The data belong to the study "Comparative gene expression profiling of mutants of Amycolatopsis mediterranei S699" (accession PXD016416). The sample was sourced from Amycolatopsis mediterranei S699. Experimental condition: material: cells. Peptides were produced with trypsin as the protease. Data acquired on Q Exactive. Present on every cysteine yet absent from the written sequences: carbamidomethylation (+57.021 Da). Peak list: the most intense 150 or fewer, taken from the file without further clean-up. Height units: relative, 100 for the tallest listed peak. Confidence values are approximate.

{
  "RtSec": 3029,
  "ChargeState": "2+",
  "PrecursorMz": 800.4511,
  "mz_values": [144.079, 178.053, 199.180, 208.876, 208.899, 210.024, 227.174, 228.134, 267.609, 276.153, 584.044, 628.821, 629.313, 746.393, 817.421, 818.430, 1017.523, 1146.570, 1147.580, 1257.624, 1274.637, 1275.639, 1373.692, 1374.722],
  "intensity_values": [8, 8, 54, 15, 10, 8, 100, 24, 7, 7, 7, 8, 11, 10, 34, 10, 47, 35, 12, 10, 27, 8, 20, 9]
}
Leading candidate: LLVQESIAEEVLEK (high, 90%)
Modifications: none; Formula: C71H122N16O25; Precursor mass error: +6.8 ppm; Bond coverage: 7 of 13; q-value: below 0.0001; Organism: Amycolatopsis mediterranei
Peaks accounted for: 199.180 = a2, 227.174 = b2, 228.134 = internal VQ, 276.153 = y2, 628.821 = y11-H2O 2+, 629.313 = y11-NH3 2+, 746.393 = y6, 817.421 = y7, 818.430 = y7 13C, 1017.523 = y9, 1146.570 = y10, 1147.580 = y10 13C, 1257.624 = y11-NH3, 1274.637 = y11, 1275.639 = y11 13C, 1373.692 = y12